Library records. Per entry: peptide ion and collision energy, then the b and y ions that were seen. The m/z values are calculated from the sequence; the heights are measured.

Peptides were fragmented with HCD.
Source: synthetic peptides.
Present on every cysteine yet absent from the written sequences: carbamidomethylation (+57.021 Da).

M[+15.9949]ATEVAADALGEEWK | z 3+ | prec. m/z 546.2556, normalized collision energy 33
147.113 / 129 y1+, 219.080 / 117 b2+
320.127 / 55 b3+, 333.192 / 347 y2+
381.195 / 33 y6++, 449.170 / 146 b4+
462.235 / 86 y3+, 548.238 / 260 b5+
591.277 / 116 y4+, 619.276 / 215 b6+
648.299 / 999 y5+, 659.320 / 12 y12++
690.313 / 57 b7+, 761.383 / 305 y6+
805.340 / 178 b8+, 832.420 / 144 y7+
876.377 / 60 b9+, 947.447 / 138 y8+
1018.484 / 50 y9+, 1089.521 / 14 y10+

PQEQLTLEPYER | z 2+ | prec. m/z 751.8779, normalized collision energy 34
175.119 / 250 y1+, 226.119 / 741 b2+
304.162 / 51 y2+, 355.161 / 407 b3+
454.230 / 42 y7++, 467.225 / 35 y3+
483.220 / 259 b4+, 564.278 / 842 y4+
596.304 / 85 b5+, 693.320 / 289 y5+
697.352 / 22 b6+, 806.404 / 351 y6+
907.452 / 954 y7+, 939.478 / 14 b8+
1020.536 / 542 y8+, 1148.595 / 489 y9+
1277.637 / 999 y10+, 1405.696 / 132 y11+

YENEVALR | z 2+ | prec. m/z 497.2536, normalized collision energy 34
175.119 / 297 y1+, 288.203 / 94 y2+
293.113 / 184 b2+, 294.179 / 14 y5++
351.201 / 9 y6++, 359.240 / 257 y3+
407.156 / 34 b3+, 415.722 / 7 y7++
458.309 / 323 y4+, 536.199 / 19 b4+
587.351 / 183 y5+, 701.394 / 999 y6+
819.388 / 16 b7+, 830.437 / 358 y7+

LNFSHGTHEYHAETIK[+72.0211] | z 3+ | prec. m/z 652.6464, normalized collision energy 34
110.071 / 385 y1++, 228.134 / 999 b2+
375.203 / 126 b3+, 385.706 / 139 y6++
447.714 / 111 b8++, 462.235 / 37 b4+
467.237 / 132 y7++, 512.236 / 100 b9++
531.759 / 60 y8++, 562.308 / 96 y4+
599.294 / 51 b5+, 600.288 / 120 y9++
633.345 / 270 y5+, 650.812 / 79 y10++
662.297 / 110 b11++, 679.323 / 361 y11++
697.815 / 105 b12++, 747.852 / 490 y12++
757.363 / 62 b7+, 770.404 / 192 y6+
791.368 / 652 y13++, 864.902 / 606 y14++
894.422 / 88 b8+, 921.924 / 416 y15++
933.468 / 210 y7+, 1023.464 / 82 b9+
1062.510 / 183 y8+, 1186.528 / 111 b10+
1199.569 / 203 y9+, 1300.617 / 67 y10+
1357.638 / 235 y11+

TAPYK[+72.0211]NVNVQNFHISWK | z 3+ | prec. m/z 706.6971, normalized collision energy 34
147.113 / 652 y1+, 173.092 / 638 b2+
270.145 / 201 b3+, 333.192 / 532 y2+
335.687 / 175 y5++, 409.221 / 87 y6++
420.224 / 999 y3+, 466.243 / 43 y7++
530.272 / 106 y8++, 530.277 / 106 b9++
533.308 / 583 y4+, 579.806 / 100 y9++
633.324 / 49 b5+, 636.828 / 108 y10++
670.367 / 683 y5+, 743.383 / 139 y12++
793.392 / 56 b13++, 817.436 / 456 y6+
843.442 / 226 y13++, 924.973 / 103 y14++
931.478 / 908 y7+, 973.500 / 77 y15++
1059.537 / 736 y8+, 1059.547 / 736 b9+
1158.605 / 385 y9+, 1272.648 / 605 y10+
1371.717 / 162 y11+, 1485.760 / 212 y12+
1685.876 / 71 y13+

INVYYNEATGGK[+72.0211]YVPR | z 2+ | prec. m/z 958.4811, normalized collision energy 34
175.119 / 384 y1+, 228.134 / 999 b2+
272.172 / 379 y2+, 327.203 / 404 b3+
371.240 / 94 y3+, 490.266 / 22 b4+
534.303 / 63 y4+, 734.420 / 22 y5+
791.441 / 28 y6+, 848.462 / 128 y7+
896.415 / 21 b7+, 949.510 / 123 y8+
1020.547 / 129 y9+, 1149.590 / 50 y10+
1263.633 / 79 y11+, 1426.696 / 40 y12+
1589.759 / 16 y13+

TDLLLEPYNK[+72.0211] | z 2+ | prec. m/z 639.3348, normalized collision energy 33
217.082 / 857 b2+, 330.166 / 999 b3+
443.250 / 201 b4+, 556.334 / 56 b5+
722.336 / 315 y5+, 835.420 / 515 y6+
948.504 / 433 y7+, 1061.588 / 145 y8+

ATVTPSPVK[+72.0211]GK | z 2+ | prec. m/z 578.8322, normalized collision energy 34
147.113 / 31 y1+, 173.092 / 141 b2+
204.134 / 44 y2+, 272.160 / 42 b3+
300.689 / 46 y5++, 344.205 / 20 y6++
373.208 / 138 b4+, 392.732 / 229 y7++
404.250 / 171 y3+, 443.256 / 77 y8++
470.261 / 8 b5+, 503.319 / 28 y4+
600.372 / 418 y5+, 687.404 / 155 y6+
784.456 / 999 y7+, 885.504 / 290 y8+
984.572 / 59 y9+

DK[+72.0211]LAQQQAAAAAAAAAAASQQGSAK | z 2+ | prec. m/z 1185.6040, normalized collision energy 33
147.113 / 61 y1+, 218.150 / 41 y2+
305.182 / 55 y3+, 316.150 / 999 b2+
362.203 / 232 y4+, 429.234 / 701 b3+
490.262 / 203 y5+, 500.271 / 335 b4+
566.291 / 23 y13++, 618.321 / 145 y6+
628.330 / 166 b5+, 705.353 / 623 y7+
756.389 / 163 b6+, 776.390 / 470 y8+
847.427 / 498 y9+, 884.447 / 124 b7+
918.464 / 487 y10+, 955.484 / 130 b8+
971.490 / 34 y22++, 989.501 / 468 y11+
1026.521 / 125 b9+, 1060.538 / 559 y12+
1097.559 / 106 b10+, 1131.575 / 639 y13+
1168.596 / 40 b11+, 1202.612 / 616 y14+
1239.633 / 34 b12+, 1273.650 / 601 y15+
1344.687 / 527 y16+, 1381.707 / 28 b14+
1415.724 / 376 y17+, 1486.761 / 407 y18+
1614.819 / 205 y19+, 1742.878 / 103 y20+

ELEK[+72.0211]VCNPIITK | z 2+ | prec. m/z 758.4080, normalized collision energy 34
147.113 / 611 y1+, 243.134 / 593 b2+
248.160 / 951 y2+, 361.245 / 586 y3+
372.177 / 136 b3+, 571.381 / 999 y5+
572.293 / 213 b4+, 671.361 / 103 b5+
685.424 / 376 y6+, 945.435 / 106 b7+

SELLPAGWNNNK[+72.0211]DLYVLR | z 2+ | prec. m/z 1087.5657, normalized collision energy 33
175.119 / 174 y1+, 217.082 / 999 b2+
288.203 / 151 y2+, 330.166 / 726 b3+
387.271 / 140 y3+, 443.250 / 52 b4+
540.303 / 24 b5+, 550.335 / 98 y4+
663.419 / 228 y5+, 668.361 / 92 b7+
778.446 / 100 y6+, 854.441 / 25 b8+
866.444 / 118 y14++, 978.562 / 65 y7+
1000.510 / 28 b17++, 1092.605 / 108 y8+
1206.648 / 109 y9+, 1320.691 / 190 y10+
1396.686 / 136 b12+, 1506.770 / 37 y11+
1563.791 / 117 y12+, 1634.828 / 46 y13+
1731.881 / 203 y14+

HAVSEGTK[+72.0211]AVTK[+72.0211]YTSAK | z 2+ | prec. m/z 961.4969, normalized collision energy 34
147.113 / 95 y1+, 209.103 / 999 b2+
218.150 / 106 y2+, 305.182 / 129 y3+
308.172 / 335 b3+, 406.230 / 189 y4+
524.246 / 127 b5+, 569.293 / 232 y5+
581.268 / 73 b6+, 769.409 / 161 y6+
870.457 / 242 y7+, 882.432 / 76 b8+
953.469 / 167 b9+, 969.525 / 108 y8+
1040.562 / 278 y9+, 1052.537 / 192 b10+
1153.585 / 93 b11+, 1398.747 / 86 y12+
1614.822 / 286 y14+, 1713.891 / 159 y15+